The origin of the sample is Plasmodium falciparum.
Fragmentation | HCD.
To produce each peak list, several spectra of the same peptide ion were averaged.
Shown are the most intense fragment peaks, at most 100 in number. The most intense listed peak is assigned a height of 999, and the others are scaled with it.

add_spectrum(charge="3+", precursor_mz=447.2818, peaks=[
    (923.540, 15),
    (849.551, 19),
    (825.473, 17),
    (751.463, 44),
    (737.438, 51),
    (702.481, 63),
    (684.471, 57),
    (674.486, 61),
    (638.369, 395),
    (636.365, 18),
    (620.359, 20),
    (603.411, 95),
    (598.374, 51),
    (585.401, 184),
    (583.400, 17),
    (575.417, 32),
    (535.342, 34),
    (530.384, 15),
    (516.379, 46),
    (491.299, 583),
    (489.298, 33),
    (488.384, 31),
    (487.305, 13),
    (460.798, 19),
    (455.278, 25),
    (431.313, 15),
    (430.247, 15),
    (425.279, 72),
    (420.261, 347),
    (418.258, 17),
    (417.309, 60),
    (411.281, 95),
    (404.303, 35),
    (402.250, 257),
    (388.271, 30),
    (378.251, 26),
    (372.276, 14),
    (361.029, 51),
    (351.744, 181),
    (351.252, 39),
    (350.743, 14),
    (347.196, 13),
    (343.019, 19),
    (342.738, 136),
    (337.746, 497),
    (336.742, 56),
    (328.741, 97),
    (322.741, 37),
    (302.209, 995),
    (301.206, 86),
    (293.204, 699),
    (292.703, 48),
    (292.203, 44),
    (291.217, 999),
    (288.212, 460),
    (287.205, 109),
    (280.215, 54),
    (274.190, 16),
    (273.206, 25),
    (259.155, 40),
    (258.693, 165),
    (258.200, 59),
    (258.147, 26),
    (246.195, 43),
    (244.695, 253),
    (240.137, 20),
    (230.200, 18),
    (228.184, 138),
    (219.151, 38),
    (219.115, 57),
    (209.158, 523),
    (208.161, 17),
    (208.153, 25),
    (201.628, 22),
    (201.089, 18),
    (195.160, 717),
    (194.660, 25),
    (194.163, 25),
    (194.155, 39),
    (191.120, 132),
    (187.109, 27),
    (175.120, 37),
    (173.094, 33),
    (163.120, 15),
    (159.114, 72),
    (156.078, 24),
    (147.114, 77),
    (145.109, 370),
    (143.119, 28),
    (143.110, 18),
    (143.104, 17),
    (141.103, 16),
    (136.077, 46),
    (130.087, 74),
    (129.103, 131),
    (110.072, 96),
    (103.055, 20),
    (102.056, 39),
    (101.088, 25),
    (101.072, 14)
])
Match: (itraq4)-K(itraq4)VSVFAEK(itraq4)
Match probability: 0.99
Other candidates: none found
PTMs: an iTRAQ 4-plex tag on the N-terminus, an iTRAQ 4-plex tag on K1 and an iTRAQ 4-plex tag on K8; Theoretical neutral mass: 1338.8237 Da; Residues the ladder does not order: none
Annotation:
y1 291.22
y2 420.26
y3 491.30
y4 638.37
y5 737.44
y7 923.54
b1 417.31
b1(2+) 209.16
b2 516.38
b2(2+) 258.69
b3 603.41
b3(2+) 302.21
b4 702.48
b4(2+) 351.74
b5 849.55
b5(2+) 425.28
b6(2+) 460.80
y1-H2O 273.21
y1-NH3 274.19
y2-H2O 402.25
y2-H2O(2+) 201.63
y4-H2O 620.36
b3-H2O 585.40
b3-H2O(2+) 293.20
b4-H2O 684.47
b4-H2O(2+) 342.74
a2 488.38
a3 575.42
a4 674.49
int VS-CO 159.11
int AE-CO 173.09
int VS 187.11
int FA-CO 191.12
int AE 201.09
int FA 219.12
imm. E 102.06
tag ion 145.11